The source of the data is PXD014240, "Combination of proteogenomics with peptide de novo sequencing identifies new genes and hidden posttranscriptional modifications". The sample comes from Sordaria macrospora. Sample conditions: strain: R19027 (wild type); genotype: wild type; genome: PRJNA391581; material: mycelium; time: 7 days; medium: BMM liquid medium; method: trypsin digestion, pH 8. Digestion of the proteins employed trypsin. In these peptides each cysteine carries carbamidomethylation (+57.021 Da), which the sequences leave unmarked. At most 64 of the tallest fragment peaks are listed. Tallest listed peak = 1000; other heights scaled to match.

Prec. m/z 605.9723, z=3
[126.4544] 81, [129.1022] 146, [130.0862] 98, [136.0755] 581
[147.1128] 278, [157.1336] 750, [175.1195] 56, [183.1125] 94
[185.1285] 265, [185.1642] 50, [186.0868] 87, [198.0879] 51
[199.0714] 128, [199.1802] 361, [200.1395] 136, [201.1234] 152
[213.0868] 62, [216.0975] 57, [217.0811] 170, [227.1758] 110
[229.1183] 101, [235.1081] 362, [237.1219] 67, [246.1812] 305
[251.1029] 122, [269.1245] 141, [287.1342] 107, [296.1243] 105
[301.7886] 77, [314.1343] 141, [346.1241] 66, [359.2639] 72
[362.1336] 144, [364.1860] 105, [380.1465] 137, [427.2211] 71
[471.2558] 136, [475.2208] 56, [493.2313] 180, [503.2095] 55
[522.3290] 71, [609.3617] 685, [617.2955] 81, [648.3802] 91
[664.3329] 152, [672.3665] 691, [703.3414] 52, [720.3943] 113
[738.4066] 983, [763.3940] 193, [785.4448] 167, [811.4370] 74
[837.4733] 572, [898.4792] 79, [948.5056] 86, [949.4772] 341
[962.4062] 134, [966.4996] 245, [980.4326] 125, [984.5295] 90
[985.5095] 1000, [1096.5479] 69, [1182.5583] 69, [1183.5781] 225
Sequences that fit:
* AIANTYSEEVESYIVK | very high
Precursor error: +0.7 ppm; Explained intensity: 57%; Cleavages seen: 9 of 15; Source protein: Elongator complex protein 1 (SMACR_06237, A0A8S8ZUJ7); Residues: 941-956; Protein's organism: Sordaria macrospora; Precursor neutral mass: 1814.895 Da; Order not fixed by the main ion series: A1-I2, A3-T5, Y6-E9
Fragment ions: {"y1-18": 129.1022, "y1-17": 130.0862, "Imm-Y": 136.0755, "y1": 147.1128, "a2": 157.1336, "b2": 185.1285, "int AN": 186.0868, "int NT-18": 198.0879, "int SE-18": 199.0714, "int EV-28": 201.1234, "int NT": 216.0975, "int SE": 217.0811, "int EV": 229.1183, "y2": 246.1812, "int YS": 251.1029, "int ANT-18": 269.1245, "int ANT": 287.1342, "int SEE": 346.1241, "y3": 359.2639, "int YSE-18": 362.1336, "int SYI": 364.1860, "int YSE": 380.1465, "b5": 471.2558, "int ESYI": 493.2313, "y4": 522.3290, "y5": 609.3617, "b6-17": 617.2955, "b7-18": 703.3414, "y6-18": 720.3943, "y6": 738.4066, "y7": 837.4733, "y8-18": 948.5056, "b9-17": 962.4062}